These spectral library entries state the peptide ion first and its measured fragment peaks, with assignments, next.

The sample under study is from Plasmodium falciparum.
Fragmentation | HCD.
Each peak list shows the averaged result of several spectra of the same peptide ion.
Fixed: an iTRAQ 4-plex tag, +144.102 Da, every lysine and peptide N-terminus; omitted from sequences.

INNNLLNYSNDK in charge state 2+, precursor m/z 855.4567
110.071 27.12
127.087 6.39
129.102 7.63
136.076 11.40 (immonium Y)
145.108 58.35 (intact tag)
163.119 5.59
175.119 5.96
184.072 5.43
201.123 5.34
212.066 8.24
226.082 8.64
228.182 14.50
229.093 11.32 (internal NN)
230.198 8.76 (a1)
241.082 10.05
244.092 5.18
245.077 5.34
246.193 4.79
258.193 9.94 (b1)
259.092 5.66
291.215 100.00 (y1)
338.098 8.09
342.129 6.35
355.125 8.36
362.252 5.71
378.247 7.56
388.231 4.79 (y2-18)
402.247 4.82
405.258 5.04
406.241 10.44 (y2)
420.257 6.99
486.279 10.46 (b3)
491.295 5.65
520.285 8.37 (y3)
583.296 4.93 (b4-17)
600.322 24.26 (b4)
607.318 14.82 (y4)
770.380 8.62 (y5)
884.423 9.02 (y6)
997.508 5.89 (y7)
Match confidence: 99%

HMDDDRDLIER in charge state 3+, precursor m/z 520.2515
110.071 13.65 (immonium H)
133.014 14.97
136.076 8.13
145.108 12.59 (intact tag)
149.045 12.44
151.024 10.68
163.119 8.63
175.119 17.74 (y1)
281.051 72.27
283.048 10.21
291.215 44.63
299.062 28.91
326.965 16.33
341.018 8.13
344.976 9.42
388.267 11.52
390.282 7.51
401.232 33.20 (y6^2)
404.299 8.53
405.258 7.29
415.037 10.20
416.037 12.87
432.256 10.15
458.746 100.00 (y7^2)
501.349 7.65
516.258 24.02 (y8^2)
517.272 7.92
528.236 12.68 (b3)
530.332 19.43 (y4)
571.758 8.12 (b8^2)
597.275 13.98
639.293 20.13 (y10^2)
641.314 9.48
643.263 38.70 (b4)
645.355 14.05 (y5)
707.822 57.18
747.362 10.08
782.417 7.94
894.501 8.43
895.511 12.01
Match confidence: 99%

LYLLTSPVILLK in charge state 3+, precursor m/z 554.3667
102.055 8.67
104.053 7.90
110.072 10.83
129.103 13.45
136.076 32.15 (immonium Y)
145.109 14.17 (intact tag)
159.092 10.85
169.134 20.56 (internal PV-28)
175.119 8.63
183.150 11.01
197.129 19.42 (internal PV)
199.181 11.96 (internal LL-28)
211.145 15.69
227.176 8.11 (internal LL)
263.140 10.71
291.216 100.00 (y1)
342.240 11.53
349.172 9.39
400.248 17.04
404.301 86.23 (y2)
405.259 7.70
409.252 10.94
421.258 16.06 (b2)
485.323 6.75
506.347 9.58 (a3)
517.385 47.78 (y3)
534.344 53.96 (b3)
557.361 9.89
567.367 13.21
618.347 10.96
630.470 34.13 (y4)
647.429 24.55 (b4)
730.467 19.20 (b5-18)
748.474 8.18 (b5)
799.490 18.96
817.496 19.56 (b6-18)
835.508 10.89 (b6)
840.405 6.81
885.501 9.58
1031.630 7.09 (b8)
Match confidence: 99%

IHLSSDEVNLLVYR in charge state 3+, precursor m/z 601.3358
110.072 22.81 (immonium H)
136.076 33.86 (immonium Y)
145.108 17.91 (intact tag)
175.108 28.22
175.119 40.60 (y1)
200.140 26.83 (internal NL-28)
214.083 26.51
228.135 16.10 (internal NL)
243.135 24.32
257.125 17.57
276.151 21.90
285.120 67.24
291.216 37.04
298.189 17.65 (b4^2)
321.156 19.65 (y2-17)
322.177 16.65
338.184 24.19 (y2)
389.236 55.32 (y6^2)
390.212 14.66 (b6-18^2)
392.263 18.37
395.253 33.01 (b2)
399.219 71.58 (b6^2)
437.251 56.84 (y3)
449.743 17.58
463.740 58.79 (b7^2)
474.324 19.51
502.319 98.73
508.339 22.91 (b3)
550.336 94.29 (y4)
553.287 15.47
570.296 15.73 (b9^2)
663.422 43.65 (y5)
700.356 34.38
767.335 15.17
777.464 100.00 (y6)
788.431 16.36
797.431 41.48 (b6)
846.449 15.41
876.531 15.53 (y7)
926.473 57.08 (b7)
Match confidence: 99%